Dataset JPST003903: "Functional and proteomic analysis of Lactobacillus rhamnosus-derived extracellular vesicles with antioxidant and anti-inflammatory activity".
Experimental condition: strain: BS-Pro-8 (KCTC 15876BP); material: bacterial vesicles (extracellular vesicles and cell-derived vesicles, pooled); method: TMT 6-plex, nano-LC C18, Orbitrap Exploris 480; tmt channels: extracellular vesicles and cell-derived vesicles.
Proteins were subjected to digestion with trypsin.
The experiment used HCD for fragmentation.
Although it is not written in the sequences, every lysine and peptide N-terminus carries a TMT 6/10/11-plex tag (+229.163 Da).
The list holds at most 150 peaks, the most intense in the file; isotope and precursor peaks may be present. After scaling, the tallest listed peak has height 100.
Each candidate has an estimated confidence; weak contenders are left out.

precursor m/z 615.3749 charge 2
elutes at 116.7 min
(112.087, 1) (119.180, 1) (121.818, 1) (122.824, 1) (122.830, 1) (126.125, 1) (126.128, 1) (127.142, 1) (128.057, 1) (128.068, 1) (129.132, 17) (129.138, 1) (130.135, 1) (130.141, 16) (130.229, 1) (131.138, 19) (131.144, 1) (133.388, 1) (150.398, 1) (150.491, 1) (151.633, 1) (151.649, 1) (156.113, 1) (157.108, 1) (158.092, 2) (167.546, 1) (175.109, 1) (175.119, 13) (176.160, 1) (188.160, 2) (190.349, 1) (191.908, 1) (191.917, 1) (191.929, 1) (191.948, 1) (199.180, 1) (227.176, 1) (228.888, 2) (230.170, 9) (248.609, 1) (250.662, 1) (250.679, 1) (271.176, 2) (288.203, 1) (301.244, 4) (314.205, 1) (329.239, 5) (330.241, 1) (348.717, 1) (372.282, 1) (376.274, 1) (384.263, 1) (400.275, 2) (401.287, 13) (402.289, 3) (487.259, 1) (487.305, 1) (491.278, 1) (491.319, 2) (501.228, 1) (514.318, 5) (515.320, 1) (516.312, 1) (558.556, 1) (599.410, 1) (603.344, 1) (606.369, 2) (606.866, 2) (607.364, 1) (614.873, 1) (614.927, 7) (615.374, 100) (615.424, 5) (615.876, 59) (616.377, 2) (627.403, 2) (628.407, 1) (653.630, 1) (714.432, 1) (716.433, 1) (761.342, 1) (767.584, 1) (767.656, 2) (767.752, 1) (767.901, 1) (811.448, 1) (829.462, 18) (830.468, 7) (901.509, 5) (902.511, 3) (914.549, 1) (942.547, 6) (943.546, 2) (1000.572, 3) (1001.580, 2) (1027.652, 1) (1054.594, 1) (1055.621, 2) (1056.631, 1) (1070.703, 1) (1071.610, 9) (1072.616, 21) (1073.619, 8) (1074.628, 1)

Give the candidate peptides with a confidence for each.
VANISDLIR
Probability: 99%
Alternative assignments: none found

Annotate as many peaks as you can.
112.09	R-NH3 immonium
126.13	tag reporter
126.13	tag reporter
129.13	tag reporter
129.14	tag reporter
130.14	tag reporter
130.14	tag reporter
131.14	tag reporter
131.14	tag reporter
157.11	y1-H2O
158.09	y1-NH3
175.12	y1
199.18	internal LI-CO
227.18	internal LI
230.17	intact tag
271.18	y2-NH3
288.20	y2
301.24	a1
329.24	b1
330.24	b1 M+1
372.28	a2
384.26	y3-NH3
400.28	b2
401.29	y3
402.29	y3 M+1
514.32	b3
515.32	b3 M+1
516.31	y4
599.41	a4
603.34	y5
606.37	p-H2O++
606.87	p-H2O++ M+1
607.36	p-H2O++ M+2
615.37	p++
615.88	p++ M+1
616.38	p++ M+2
627.40	b4
628.41	b4 M+1
714.43	b5
716.43	y6
811.45	b6-H2O
829.46	b6
830.47	b6 M+1
901.51	y8
902.51	y8 M+1
914.55	a7
942.55	b7
943.55	b7 M+1
1055.62	b8
1056.63	b8 M+1

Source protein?
Galactofuranosyltransferase (E6L36_09460, A0A508YXQ4), residues 308 to 316.

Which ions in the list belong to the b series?
b1, b2, b3, b4, b5, b6, b7 and b8.